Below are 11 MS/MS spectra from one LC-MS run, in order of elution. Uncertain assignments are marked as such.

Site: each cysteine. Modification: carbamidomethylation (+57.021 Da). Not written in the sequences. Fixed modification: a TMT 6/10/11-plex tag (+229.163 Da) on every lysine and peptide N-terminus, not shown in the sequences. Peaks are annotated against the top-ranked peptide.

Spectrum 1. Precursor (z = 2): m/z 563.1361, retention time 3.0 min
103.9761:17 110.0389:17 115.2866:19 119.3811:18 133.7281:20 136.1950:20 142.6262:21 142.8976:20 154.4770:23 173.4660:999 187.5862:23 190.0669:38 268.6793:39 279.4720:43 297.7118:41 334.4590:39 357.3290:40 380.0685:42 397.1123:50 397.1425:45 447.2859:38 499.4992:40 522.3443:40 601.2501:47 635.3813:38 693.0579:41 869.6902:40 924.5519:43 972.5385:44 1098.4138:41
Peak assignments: nothing assigned
Sequence: no peptide assigned

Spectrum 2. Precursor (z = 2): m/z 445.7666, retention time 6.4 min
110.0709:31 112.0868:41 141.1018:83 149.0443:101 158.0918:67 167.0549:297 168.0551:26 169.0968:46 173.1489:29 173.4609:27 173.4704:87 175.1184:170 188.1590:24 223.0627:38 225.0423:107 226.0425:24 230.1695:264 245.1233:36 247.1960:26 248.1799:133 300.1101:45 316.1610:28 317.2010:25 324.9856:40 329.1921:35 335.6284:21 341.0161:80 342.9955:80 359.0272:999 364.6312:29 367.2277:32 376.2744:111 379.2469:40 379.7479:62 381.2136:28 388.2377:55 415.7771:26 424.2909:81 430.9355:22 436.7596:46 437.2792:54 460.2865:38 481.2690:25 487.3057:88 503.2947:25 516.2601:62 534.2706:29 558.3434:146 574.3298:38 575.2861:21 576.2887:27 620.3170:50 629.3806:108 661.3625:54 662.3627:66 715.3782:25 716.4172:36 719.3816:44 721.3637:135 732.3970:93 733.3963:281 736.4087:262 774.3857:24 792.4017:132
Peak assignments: 175.1184 y1 +R | 503.2947 y5 | 574.3298 y6 +A | 317.2010 b1 +S | 388.2377 b2 +A | 487.3057 b3 +V | 558.3434 b4 +A | 629.3806 b5 +A | 716.4172 b6 +S | 158.0918 y1-NH3 | 245.1233 y2-NH3 | 316.1610 y3-NH3 | 436.7596 precursor-H2O++ | 112.0868 immonium R-NH3 | 230.1695 intact tag
Sequence: SAVAASR - 90%
Mods: only the fixed ones | Explained intensity: 22% | Backbone bonds with an ion: 6 of 6 | Taxon: Chaetomium thermophilum | Order taken from the database: none

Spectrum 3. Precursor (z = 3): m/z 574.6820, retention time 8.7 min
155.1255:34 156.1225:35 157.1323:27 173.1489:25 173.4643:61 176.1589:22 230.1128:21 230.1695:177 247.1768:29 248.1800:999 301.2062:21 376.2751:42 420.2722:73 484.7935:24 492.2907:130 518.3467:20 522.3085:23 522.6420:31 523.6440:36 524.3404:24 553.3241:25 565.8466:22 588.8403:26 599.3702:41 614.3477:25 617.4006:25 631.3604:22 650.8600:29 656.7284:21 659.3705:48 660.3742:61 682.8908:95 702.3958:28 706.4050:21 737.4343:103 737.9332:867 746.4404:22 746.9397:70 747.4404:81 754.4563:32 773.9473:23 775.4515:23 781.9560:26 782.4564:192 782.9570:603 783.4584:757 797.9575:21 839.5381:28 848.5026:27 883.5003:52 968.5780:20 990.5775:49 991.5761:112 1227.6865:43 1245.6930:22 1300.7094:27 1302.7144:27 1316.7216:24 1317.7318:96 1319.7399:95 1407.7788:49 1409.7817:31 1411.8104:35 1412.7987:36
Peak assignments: nothing assigned
Sequence: no confident match

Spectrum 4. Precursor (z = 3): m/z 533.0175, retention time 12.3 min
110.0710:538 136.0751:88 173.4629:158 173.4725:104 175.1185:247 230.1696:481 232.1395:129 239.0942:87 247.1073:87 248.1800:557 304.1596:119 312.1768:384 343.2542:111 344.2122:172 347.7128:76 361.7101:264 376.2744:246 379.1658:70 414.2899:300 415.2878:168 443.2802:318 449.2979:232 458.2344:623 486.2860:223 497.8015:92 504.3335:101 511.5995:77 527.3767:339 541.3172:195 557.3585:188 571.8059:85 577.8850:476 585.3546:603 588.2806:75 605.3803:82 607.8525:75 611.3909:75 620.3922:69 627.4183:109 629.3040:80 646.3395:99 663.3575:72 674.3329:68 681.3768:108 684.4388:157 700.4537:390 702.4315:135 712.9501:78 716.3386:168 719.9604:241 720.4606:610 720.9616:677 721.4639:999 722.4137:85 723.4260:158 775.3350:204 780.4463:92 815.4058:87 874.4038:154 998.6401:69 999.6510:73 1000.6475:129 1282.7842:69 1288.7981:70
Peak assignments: 376.2744 y1 +K | 504.3335 y2 +Q | 700.4537 y4 +PV | 577.8850 y6++ +PK | 627.4183 y7++ +V | 344.2122 b1 +N | 443.2802 b2 +V | 449.2979 b4++ +PK | 611.3909 b7++ +PVQ | 415.2878 a2 | 230.1696 intact tag
Sequence: NVPKPVQK - 70%

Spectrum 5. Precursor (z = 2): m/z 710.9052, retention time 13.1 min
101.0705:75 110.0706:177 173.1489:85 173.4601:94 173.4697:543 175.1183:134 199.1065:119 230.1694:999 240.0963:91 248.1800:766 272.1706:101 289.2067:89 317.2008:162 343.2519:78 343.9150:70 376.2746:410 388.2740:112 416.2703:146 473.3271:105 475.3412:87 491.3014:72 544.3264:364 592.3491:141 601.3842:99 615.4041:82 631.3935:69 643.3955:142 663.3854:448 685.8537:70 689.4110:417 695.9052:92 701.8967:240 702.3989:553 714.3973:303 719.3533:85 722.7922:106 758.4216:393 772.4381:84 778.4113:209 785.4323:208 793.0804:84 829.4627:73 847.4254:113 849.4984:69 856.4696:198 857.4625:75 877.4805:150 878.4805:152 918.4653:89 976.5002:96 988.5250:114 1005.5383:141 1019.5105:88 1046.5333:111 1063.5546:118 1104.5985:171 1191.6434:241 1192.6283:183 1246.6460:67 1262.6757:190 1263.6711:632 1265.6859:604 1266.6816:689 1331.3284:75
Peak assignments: nothing assigned
Sequence: unknown

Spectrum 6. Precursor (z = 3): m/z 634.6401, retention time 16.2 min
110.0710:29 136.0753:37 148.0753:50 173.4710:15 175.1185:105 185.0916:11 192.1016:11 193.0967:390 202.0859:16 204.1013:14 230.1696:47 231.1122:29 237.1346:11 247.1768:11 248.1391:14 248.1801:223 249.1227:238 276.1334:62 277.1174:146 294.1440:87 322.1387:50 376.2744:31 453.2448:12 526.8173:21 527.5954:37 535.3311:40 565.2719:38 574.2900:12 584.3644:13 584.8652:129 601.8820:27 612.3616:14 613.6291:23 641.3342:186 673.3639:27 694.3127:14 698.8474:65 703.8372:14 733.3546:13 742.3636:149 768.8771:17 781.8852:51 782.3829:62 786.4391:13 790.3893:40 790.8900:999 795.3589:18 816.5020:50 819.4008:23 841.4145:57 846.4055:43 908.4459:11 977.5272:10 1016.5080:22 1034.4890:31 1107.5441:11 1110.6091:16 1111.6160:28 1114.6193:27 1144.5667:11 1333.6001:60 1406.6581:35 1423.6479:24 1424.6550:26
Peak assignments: nothing assigned
Sequence: unassigned

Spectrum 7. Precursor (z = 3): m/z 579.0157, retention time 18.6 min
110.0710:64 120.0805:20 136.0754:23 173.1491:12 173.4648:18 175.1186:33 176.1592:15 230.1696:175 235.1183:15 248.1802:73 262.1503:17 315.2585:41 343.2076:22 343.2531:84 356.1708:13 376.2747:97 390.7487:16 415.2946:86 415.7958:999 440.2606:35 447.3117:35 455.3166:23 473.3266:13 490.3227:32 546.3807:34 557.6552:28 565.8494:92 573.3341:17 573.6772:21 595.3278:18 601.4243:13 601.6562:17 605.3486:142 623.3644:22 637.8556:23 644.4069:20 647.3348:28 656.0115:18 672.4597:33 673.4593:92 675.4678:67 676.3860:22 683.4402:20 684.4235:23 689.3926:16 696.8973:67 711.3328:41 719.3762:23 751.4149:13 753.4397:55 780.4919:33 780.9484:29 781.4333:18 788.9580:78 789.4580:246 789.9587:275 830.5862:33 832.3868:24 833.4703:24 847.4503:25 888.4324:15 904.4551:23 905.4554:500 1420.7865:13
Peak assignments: 376.2747 y1 +K | 830.5862 y3 +PK | 415.7958 y3++ | 565.8494 y6++ +AND | 623.3644 y7++ +D | 696.8973 y8++ +F | 343.2531 b1 +L | 490.3227 b2 +F | 605.3486 b3 +D | 676.3860 b4 +A | 905.4554 b6 +ND | 888.4324 b6-NH3 | 315.2585 a1 | 455.3166 int. PK | 120.0805 immonium F | 230.1696 intact tag
Sequence: LFDANDPKK - 90%
Mods: only the fixed ones | Explained intensity: 55% | Backbone bonds with an ion: 6 of 8 | Taxon: Chaetomium thermophilum | Order taken from the database: N5-D6, P7-K8

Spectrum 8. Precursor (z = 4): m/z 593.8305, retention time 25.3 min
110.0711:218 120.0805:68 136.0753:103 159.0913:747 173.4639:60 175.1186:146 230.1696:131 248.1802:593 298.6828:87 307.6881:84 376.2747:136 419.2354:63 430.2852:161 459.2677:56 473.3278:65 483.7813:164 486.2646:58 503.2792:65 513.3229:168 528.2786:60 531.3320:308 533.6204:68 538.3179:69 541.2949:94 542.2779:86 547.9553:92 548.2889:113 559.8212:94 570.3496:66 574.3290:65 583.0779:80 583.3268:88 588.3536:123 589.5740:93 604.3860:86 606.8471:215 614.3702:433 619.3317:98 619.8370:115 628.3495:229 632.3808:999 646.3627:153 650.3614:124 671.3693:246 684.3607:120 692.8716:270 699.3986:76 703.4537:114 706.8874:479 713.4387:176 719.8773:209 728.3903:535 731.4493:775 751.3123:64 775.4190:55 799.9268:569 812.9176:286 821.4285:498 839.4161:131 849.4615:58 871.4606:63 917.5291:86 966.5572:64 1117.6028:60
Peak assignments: nothing assigned
Sequence: no confident match

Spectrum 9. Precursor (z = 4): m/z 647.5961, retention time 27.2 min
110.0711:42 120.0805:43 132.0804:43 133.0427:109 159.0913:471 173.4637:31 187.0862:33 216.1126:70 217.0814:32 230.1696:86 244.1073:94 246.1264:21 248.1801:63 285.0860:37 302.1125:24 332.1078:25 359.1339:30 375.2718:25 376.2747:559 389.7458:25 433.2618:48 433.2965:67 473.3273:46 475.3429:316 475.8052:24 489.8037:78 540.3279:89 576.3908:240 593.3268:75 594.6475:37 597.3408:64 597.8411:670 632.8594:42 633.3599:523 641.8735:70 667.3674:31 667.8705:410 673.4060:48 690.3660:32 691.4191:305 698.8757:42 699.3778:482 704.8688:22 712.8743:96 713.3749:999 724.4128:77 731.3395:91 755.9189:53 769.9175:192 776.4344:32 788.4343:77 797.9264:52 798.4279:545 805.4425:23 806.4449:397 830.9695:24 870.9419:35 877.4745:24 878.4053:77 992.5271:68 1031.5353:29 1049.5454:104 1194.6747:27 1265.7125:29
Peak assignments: nothing assigned
Sequence: no confident match

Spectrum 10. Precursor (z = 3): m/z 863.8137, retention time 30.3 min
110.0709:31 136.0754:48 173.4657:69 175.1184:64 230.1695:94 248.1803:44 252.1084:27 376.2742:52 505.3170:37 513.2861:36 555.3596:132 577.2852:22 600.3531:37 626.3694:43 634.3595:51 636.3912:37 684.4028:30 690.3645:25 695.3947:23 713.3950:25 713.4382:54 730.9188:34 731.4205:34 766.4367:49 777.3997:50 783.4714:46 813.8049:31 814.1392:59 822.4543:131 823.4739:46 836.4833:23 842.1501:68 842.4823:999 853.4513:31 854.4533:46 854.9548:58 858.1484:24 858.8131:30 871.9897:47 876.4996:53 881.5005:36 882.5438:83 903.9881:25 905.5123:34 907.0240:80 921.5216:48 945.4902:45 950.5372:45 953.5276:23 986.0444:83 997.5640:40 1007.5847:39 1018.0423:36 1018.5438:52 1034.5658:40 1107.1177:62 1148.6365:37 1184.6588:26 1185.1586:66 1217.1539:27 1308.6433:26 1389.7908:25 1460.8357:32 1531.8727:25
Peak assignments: nothing assigned
Sequence: unknown

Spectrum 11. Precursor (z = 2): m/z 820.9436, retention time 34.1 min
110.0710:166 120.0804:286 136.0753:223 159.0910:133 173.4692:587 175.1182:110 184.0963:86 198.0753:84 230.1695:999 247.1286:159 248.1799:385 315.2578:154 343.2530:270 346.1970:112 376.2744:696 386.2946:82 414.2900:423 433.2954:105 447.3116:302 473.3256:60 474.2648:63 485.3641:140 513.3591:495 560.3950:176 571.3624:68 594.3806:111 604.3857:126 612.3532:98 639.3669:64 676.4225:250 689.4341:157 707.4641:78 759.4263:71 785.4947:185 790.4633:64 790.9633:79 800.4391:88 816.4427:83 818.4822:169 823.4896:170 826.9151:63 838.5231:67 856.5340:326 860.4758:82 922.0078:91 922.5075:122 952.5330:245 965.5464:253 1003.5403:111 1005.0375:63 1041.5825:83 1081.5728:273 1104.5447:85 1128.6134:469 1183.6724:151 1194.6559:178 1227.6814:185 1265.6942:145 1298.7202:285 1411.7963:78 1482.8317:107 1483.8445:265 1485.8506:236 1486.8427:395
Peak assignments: nothing assigned
Sequence: no peptide assigned

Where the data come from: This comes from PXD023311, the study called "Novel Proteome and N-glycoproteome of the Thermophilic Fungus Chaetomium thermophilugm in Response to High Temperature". organism=Thermochaetoides thermophila. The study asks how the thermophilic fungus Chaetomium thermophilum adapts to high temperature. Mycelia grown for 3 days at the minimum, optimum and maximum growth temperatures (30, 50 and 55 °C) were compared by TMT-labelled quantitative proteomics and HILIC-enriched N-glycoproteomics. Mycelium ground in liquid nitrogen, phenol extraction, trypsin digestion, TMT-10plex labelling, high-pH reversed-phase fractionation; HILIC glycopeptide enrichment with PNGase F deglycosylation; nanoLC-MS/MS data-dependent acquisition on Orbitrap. Experimental condition: strain: CGMCC 3.17990; material: mycelium; medium: CCM medium; time: 3 days growth; temperature: 30, 50 and 55 °C mixed in one TMT set; fraction: 9. The protein sample was treated with trypsin for digestion. Peptides were fragmented with HCD and the spectra were recorded on Q Exactive Plus.